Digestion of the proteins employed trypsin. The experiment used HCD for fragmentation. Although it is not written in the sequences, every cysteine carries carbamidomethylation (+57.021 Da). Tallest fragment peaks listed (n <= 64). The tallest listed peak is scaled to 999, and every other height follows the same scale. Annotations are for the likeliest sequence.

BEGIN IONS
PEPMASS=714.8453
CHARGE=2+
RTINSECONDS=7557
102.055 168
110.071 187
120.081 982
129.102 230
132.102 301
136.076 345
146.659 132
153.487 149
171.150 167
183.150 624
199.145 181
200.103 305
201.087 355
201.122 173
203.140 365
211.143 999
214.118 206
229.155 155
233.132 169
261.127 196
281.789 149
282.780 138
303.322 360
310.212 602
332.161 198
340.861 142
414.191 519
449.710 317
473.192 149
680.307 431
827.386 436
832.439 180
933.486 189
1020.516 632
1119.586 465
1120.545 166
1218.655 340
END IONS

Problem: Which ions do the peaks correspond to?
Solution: y1 = 132.102; y2 = 203.140; b2 = 261.127; b3 = 332.161; b6 = 680.307; b7 = 827.386; a2 = 233.132; E immonium = 102.055; F immonium = 120.081

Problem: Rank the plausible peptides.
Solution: M(+15.99)LASNFFAQAEAL, high, 99%

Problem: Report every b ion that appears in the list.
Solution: b2, b3, b6 and b7.